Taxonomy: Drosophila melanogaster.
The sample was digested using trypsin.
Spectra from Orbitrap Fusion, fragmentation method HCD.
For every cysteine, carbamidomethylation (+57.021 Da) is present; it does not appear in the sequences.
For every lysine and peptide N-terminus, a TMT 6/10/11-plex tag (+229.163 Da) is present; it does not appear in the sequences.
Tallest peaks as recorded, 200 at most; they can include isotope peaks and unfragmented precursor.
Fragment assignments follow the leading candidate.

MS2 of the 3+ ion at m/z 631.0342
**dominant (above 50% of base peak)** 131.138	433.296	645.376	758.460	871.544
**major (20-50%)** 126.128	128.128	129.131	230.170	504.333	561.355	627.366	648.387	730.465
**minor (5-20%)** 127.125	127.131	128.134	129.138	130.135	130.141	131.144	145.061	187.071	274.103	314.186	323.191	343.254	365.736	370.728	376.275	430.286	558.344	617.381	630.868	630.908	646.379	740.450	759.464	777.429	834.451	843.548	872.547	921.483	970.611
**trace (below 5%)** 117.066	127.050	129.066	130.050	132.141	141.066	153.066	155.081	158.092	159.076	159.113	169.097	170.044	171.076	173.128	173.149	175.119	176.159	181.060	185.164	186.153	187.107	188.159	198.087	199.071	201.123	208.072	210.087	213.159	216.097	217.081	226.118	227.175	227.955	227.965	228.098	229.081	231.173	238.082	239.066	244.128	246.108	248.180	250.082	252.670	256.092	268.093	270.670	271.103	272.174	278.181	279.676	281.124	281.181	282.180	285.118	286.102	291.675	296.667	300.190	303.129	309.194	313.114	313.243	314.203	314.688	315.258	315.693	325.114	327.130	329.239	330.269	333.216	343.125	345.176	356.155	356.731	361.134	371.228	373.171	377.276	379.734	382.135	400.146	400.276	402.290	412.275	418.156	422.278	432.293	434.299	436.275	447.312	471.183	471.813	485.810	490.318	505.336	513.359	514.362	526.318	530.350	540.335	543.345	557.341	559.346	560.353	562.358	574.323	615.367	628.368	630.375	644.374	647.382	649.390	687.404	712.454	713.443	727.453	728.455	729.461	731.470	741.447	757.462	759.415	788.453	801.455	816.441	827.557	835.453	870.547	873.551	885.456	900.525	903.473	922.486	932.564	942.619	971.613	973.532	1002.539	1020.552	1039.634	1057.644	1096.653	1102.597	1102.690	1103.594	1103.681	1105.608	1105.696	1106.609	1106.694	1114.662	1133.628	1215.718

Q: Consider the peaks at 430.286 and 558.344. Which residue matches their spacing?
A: The residue matching the gap of 128.058 is glutamine (Q), residue mass 128.059.

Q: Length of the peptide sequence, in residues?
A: Peptide length = 15 residues.

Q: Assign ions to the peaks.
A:
| m/z | ion |
|---|---|
| 117.066 | int. SG-CO |
| 126.128 | reporter |
| 127.050 | int. SG-H2O |
| 127.125 | reporter |
| 127.131 | reporter |
| 128.128 | reporter |
| 128.134 | reporter |
| 129.066 | int. GA |
| 129.131 | reporter |
| 129.138 | reporter |
| 130.135 | reporter |
| 130.141 | reporter |
| 131.138 | reporter |
| 131.144 | reporter |
| 132.141 | reporter 13C |
| 145.061 | int. SG |
| 159.076 | int. GE-CO |
| 159.113 | int. VS-CO |
| 169.097 | int. VS-H2O |
| 173.128 | int. SI-CO |
| 185.164 | int. IV-CO |
| 187.071 | int. GE |
| 187.107 | int. VS |
| 198.087 | int. SQ-H2O |
| 199.071 | int. ES-H2O |
| 201.123 | int. SI |
| 213.159 | int. IV |
| 216.097 | int. SQ |
| 217.081 | int. ES |
| 226.118 | int. VSG-H2O |
| 227.175 | int. II |
| 230.170 | intact tag |
| 231.173 | intact tag 13C |
| 244.128 | int. VSG |
| 252.670 | y(3)^2 |
| 256.092 | int. SGE-H2O |
| 274.103 | int. SGE |
| 281.181 | y(4)^2 |
| 282.180 | int. IVS-H2O |
| 285.118 | int. SQS-H2O |
| 300.190 | int. IVS |
| 303.129 | int. SQS |
| 315.258 | a(1) |
| 343.254 | b(1) |
| 361.134 | int. SGES |
| 373.171 | int. VSGE |
| 376.275 | y(1) |
| 377.276 | y(1) 13C |
| 402.290 | a(2) |
| 412.275 | b(2)-H2O |
| 430.286 | b(2) |
| 433.296 | y(2) |
| 434.299 | y(2) 13C |
| 504.333 | y(3) |
| 505.336 | y(3) 13C |
| 530.350 | a(3) |
| 540.335 | b(3)-H2O |
| 543.345 | y(4)-H2O |
| 558.344 | b(3) |
| 559.346 | b(3) 13C |
| 561.355 | y(4) |
| 562.358 | y(4) 13C |
| 617.381 | a(4) |
| 627.366 | b(4)-H2O |
| 628.368 | b(4)-H2O 13C |
| 645.376 | b(4) |
| 646.379 | b(4) 13C |
| 647.382 | b(4) 13C2 |
| 648.387 | y(5) |
| 649.390 | y(5) 13C |
| 730.465 | a(5) |
| 731.470 | a(5) 13C |
| 740.450 | b(5)-H2O |
| 741.447 | b(5)-H2O 13C |
| 758.460 | b(5) |
| 759.415 | y(6)-H2O |
| 759.464 | b(5) 13C |
| 777.429 | y(6) |
| 816.441 | y(7)-H2O |
| 834.451 | y(7) |
| 835.453 | y(7) 13C |
| 843.548 | a(6) |
| 871.544 | b(6) |
| 872.547 | b(6) 13C |
| 873.551 | b(6) 13C2 |
| 903.473 | y(8)-H2O |
| 921.483 | y(8) |
| 922.486 | y(8) 13C |
| 942.619 | a(7) |
| 970.611 | b(7) |
| 971.613 | b(7) 13C |
| 1002.539 | y(9)-H2O |
| 1020.552 | y(9) |
| 1039.634 | b(8)-H2O |
| 1057.644 | b(8) |
| 1096.653 | b(9)-H2O |
| 1114.662 | b(9) |
| 1133.628 | y(10) |

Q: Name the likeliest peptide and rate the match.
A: LSQSIIVSGESGAGK - almost certain, 99%

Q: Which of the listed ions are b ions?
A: b1, b2, b3, b4, b5, b6, b7, b8 and b9.

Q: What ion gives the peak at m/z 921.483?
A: That's y(8) at m/z 921.483, in other words the last 8 residues (SGESGAGK), charge 1+.

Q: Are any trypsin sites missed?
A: There are none.